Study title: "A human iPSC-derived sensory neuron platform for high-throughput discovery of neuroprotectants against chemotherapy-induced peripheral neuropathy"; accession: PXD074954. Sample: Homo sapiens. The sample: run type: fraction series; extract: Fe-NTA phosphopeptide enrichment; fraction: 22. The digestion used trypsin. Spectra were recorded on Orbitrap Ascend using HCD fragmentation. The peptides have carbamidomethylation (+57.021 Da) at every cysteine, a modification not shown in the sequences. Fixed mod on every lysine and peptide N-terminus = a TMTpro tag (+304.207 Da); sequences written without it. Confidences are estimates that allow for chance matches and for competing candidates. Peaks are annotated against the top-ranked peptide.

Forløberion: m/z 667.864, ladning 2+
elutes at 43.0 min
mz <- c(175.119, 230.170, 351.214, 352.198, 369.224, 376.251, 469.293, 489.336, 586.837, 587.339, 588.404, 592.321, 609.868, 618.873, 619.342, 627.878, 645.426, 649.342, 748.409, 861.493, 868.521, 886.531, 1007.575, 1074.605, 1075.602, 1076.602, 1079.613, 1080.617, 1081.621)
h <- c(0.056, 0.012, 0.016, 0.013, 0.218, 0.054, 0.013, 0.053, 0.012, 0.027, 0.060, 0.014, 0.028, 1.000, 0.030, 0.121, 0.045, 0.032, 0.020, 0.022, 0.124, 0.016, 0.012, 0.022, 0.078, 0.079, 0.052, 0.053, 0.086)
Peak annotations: 175.12 -> y1 | 369.22 -> y3 | 376.25 -> b1 | 489.34 -> b2 | 588.40 -> b3 | 645.43 -> b4 | 351.21 -> y3-H2O | 352.20 -> y3-NH3 | 592.32 -> y6-H3PO4 | 649.34 -> y7-H3PO4 | 748.41 -> y8-H3PO4 | 861.49 -> y9-H3PO4 | 868.52 -> b7-H3PO4 | 618.87 -> p-H3PO4++
Peptide call: ALVGPGS(ph)PPR
Assignment confidence: confident
Calculated mass: 1333.7080 Da
Share of listed intensity explained: 73%
Backbone bonds with an ion: 6 of 9
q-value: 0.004
From protein: Voltage-gated inwardly rectifying potassium channel KCNH2 (KCNH2, Q12809)
Residues: 233-242
Species: Homo sapiens
Precursor neutral mass: 1333.713 Da